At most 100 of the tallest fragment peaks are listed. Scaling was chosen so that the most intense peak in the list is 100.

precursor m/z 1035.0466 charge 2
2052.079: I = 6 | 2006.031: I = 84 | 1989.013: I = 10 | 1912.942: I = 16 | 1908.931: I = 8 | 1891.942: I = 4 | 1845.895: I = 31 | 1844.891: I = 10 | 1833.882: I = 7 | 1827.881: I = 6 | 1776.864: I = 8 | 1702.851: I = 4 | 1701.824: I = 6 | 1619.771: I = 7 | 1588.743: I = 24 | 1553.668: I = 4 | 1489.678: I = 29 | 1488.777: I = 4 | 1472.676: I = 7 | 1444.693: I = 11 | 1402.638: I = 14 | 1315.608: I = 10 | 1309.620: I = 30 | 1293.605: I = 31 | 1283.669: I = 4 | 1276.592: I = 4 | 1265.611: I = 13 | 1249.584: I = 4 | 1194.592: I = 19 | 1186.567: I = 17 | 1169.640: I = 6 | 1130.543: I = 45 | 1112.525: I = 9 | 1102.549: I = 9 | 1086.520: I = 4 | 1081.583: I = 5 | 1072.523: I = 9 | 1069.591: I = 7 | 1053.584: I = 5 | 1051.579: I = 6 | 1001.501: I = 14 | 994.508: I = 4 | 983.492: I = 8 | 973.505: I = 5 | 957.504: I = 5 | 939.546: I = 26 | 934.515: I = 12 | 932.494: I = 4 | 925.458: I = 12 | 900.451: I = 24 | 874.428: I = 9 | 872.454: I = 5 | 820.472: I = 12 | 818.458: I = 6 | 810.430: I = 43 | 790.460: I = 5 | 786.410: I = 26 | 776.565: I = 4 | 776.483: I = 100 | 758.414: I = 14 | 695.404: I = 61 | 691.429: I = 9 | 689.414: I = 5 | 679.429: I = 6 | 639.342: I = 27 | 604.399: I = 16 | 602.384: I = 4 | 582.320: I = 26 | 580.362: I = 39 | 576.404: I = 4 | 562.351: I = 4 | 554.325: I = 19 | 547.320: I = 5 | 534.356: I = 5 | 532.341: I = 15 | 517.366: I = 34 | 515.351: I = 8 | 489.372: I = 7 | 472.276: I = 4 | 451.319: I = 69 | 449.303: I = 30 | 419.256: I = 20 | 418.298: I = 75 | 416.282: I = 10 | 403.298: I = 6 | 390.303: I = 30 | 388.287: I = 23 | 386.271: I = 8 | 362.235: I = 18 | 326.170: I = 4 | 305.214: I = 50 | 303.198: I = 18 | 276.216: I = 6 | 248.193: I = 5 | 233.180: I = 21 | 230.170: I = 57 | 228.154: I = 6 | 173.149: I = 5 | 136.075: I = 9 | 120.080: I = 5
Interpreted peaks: 451.32 [y1 +K[TMTpro]]; 580.36 [y2 +E]; 679.43 [y3 +V]; 776.48 [y4 +P]; 939.55 [y5 +Y]; 1169.64 [y7 +TE]; 1283.67 [y8 +N]; 362.24 [b1 +[TMTpro]-G]; 419.26 [b2 +G]; 582.32 [b3 +Y]; 639.34 [b4 +G]; 786.41 [b5 +F]; 900.45 [b6 +N]; 1001.50 [b7 +T]; 1130.54 [b8 +E]; 1293.61 [b9 +Y]; 562.35 [y2-H2O]; 983.49 [b7-H2O]; 1112.53 [b8-H2O]; 554.33 [a3]; 758.41 [a5]; 872.45 [a6]; 973.51 [a7]; 1102.55 [a8]; 1265.61 [a9]; 326.17 [internal-PVE]; 120.08 [Imm-F]; 136.08 [Imm-Y]; 305.21 [cleaved tag]
Candidates:
1. [TMTpro]-GGYGFNTEYPVEK[TMTpro] (firm)
Modified residues: a TMTpro tag on the N-terminus and a TMTpro tag on K13 | Elemental formula: C83[13C]14H143N17[15N]4O28 | Theoretical neutral mass: 2068.0763 Da | Mass error: +1.2 ppm | Bonds covered: 12 of 12 | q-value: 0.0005 | Source protein: Medium-chain specific acyl-CoA dehydrogenase, mitochondrial (Acadm, P45952) | Protein positions: 377-389 | Observed mass: 2068.079 Da

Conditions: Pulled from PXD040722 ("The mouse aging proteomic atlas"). Sample: Mus musculus. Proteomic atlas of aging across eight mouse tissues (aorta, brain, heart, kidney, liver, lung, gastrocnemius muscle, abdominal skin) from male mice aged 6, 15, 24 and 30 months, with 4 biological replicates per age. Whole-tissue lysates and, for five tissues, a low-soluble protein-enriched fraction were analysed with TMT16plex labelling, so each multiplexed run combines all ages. Conditions of this sample: strain: C57BL/6J; genotype: wild type; mixed in run: ages 6, 15, 24 and 30 months. The protease here was trypsin. Acquisition was done on Orbitrap Fusion Lumos.